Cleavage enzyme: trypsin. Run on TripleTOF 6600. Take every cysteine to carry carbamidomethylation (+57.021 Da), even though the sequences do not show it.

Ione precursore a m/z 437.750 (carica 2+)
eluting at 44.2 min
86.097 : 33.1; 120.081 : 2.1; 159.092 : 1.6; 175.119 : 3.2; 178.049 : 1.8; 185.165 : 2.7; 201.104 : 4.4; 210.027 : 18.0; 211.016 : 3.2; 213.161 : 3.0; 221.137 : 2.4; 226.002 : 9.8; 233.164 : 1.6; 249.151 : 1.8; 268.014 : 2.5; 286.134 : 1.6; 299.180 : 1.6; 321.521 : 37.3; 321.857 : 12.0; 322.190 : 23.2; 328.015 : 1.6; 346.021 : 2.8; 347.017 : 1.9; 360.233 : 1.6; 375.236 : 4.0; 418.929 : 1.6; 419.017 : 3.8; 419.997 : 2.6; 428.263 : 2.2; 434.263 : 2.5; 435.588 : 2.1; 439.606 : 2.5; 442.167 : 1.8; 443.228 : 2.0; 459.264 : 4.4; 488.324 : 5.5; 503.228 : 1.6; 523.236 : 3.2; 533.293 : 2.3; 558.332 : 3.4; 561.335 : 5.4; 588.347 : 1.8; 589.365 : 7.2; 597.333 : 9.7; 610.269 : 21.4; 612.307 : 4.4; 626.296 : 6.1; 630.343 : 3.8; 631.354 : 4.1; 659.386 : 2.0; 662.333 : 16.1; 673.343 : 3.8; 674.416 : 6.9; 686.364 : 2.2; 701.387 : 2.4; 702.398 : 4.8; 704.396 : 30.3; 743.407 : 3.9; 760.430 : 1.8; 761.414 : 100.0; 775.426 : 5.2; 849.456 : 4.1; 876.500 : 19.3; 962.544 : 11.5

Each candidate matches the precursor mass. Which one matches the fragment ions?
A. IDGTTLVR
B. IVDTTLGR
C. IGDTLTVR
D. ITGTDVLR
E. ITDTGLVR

Candidate C.

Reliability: confident
What each peak is:
m/z 175.119: y1
m/z 375.236: y3
m/z 488.324: y4
m/z 589.365: y5
m/z 704.396: y6
m/z 761.414: y7
m/z 286.134: b3
m/z 743.407: y7-H2O
m/z 86.097: immonium L/I